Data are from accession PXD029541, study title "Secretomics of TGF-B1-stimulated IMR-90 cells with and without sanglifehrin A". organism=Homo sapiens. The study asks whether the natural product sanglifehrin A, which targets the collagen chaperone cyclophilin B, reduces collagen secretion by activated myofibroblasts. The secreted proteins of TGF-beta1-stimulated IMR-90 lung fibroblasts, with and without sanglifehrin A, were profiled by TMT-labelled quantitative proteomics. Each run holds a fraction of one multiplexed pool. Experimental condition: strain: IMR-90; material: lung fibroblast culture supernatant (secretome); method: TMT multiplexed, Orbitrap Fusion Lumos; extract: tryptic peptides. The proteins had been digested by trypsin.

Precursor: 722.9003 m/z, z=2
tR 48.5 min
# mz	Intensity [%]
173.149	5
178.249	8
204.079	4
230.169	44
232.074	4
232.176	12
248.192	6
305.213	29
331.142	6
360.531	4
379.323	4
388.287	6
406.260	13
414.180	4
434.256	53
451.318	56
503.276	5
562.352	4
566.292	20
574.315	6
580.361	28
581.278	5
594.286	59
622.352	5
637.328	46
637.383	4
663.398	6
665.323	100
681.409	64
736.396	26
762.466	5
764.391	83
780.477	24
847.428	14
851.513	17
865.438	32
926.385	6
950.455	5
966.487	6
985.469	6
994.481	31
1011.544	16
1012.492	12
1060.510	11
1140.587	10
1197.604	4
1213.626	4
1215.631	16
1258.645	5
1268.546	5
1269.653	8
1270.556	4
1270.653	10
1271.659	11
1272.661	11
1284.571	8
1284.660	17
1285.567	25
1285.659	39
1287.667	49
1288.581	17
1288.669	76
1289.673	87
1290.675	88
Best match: (+304.21)-EC(+57.02)AVTEK(+304.21) [99%]
Mods: a TMTpro tag on the N-terminus, carbamidomethylation on C2 and a TMTpro tag on K7; Elemental formula: C49[13C]14H107N11[15N]4O20S; Explained intensity: 53%; Bond coverage: 6 of 6; Neutral mass: 1443.786 Da; Order not fixed by the main ion series: none
Explained peaks: int(C(+57.02)A-CO) at 204.079 | int(C(+57.02)A) at 232.074 | intact tag at 305.213 | int(C(+57.02)AV) at 331.142 | a1 at 406.260 | b1 at 434.256 | y1 at 451.318 | y2-H2O at 562.352 | a2 at 566.292 | y2 at 580.361 | b2 at 594.286 | a3 at 637.328 | y3-H2O at 663.398 | b3 at 665.323 | y3 at 681.409 | a4 at 736.396 | y4-H2O at 762.466 | b4 at 764.391 | y4 at 780.477 | b5-H2O at 847.428 | y5 at 851.513 | b5 at 865.438 | a6 at 966.487 | b6 at 994.481 | y6 at 1011.544